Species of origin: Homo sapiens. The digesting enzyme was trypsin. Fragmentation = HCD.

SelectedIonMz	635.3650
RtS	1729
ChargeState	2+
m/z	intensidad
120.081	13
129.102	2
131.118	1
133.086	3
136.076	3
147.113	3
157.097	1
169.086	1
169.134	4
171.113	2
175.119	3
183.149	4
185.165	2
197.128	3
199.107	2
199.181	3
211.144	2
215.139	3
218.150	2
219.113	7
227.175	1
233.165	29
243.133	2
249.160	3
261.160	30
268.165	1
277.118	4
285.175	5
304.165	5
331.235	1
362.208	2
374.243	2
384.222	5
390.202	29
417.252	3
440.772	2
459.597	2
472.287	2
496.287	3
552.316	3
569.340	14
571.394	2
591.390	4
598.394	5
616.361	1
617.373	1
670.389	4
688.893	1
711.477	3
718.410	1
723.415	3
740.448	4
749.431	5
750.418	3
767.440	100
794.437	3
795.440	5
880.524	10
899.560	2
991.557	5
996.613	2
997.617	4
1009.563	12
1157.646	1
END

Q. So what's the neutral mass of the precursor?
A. By the relation M = (m/z − 1.00728) × 2, M is 1268.715 Da.

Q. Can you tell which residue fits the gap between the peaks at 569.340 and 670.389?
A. The two peaks differ by 101.049; this matches threonine (T), residue mass 101.048.

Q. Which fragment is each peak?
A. y1+ +R = 175.119 | y4+ +PLS = 472.287 | y5+ +P = 569.340 | y5++ = 285.175 | y6+ +T = 670.389 | y7+ +P = 767.440 | y7++ = 384.222 | y8+ +L = 880.524 | y9+ +Q(deam) = 1009.563 | b2+ +LF = 261.160 | b3+ +Q(deam) = 390.202 | y5-NH3+ = 552.316 | y7-H2O+ = 749.431 | y7-NH3+ = 750.418 | y9-H2O++ = 496.287 | b9-NH3+ = 991.557 | a2+ = 233.165 | a3+ = 362.208 | int. PT-CO = 171.113 | int. LP-CO = 183.149 | int. PT = 199.107 | int. LP = 211.144 | int. Q(deam)L-CO = 215.139 | int. Q(deam)L = 243.133 | int. FQ(deam) = 277.118 | F immonium = 120.081

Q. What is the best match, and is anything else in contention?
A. LFQ(deam)LPTPPLSR
Estimated confidence: 0.99
Alternatives: nothing close

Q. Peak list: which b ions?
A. b2 and b3.